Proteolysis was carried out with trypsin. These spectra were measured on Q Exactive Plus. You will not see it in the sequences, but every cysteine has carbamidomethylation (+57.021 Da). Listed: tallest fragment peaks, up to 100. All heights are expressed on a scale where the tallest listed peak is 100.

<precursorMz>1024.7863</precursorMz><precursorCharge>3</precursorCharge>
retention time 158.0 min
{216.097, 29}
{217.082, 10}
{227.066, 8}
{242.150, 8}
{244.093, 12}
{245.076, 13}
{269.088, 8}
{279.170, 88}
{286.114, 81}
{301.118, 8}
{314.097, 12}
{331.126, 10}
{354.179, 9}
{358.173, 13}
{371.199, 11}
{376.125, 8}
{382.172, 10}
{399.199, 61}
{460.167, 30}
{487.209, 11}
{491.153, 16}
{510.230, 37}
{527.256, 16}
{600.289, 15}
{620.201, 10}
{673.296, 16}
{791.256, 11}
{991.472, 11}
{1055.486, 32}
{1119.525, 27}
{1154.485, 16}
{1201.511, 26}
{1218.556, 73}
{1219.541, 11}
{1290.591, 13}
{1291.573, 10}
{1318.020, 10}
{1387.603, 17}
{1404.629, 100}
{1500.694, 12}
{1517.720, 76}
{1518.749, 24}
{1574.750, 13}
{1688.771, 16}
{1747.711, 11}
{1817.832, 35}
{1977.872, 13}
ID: NGNLQYDLHYWLGNECSQDESGAAAIF
Confidence in the match: 99%
Modifications: only the fixed ones; Elemental formula: C134H190N36O46S; Bond coverage: 13 of 26; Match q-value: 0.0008; Taxon: Bos taurus; Order not shown by the fragments: N1-N3, Y6-H9, S17-D19, E20-A25, I26-F27
Explained peaks:
int SQ	216.097
int ES	217.082
int DE-H2O	227.066
int LQ	242.150
int NE	244.093
int DE	245.076
b3-NH3	269.088
y2	279.170
b3	286.114
int SQD	331.126
b4-NH3	382.172
b4	399.199
int SQDE	460.167
int HYW	487.209
int NECS	491.153
b5-NH3	510.230
b5	527.256
int LHYW	600.289
b6-NH3	673.296
b9	1055.486
b19++	1154.485
b10-NH3	1201.511
b10	1218.556
b23-NH3++	1318.020
b11-NH3	1387.603
b11	1404.629
b12-NH3	1500.694
b12	1517.720
b13	1574.750
b14	1688.771
b15	1817.832
b16	1977.872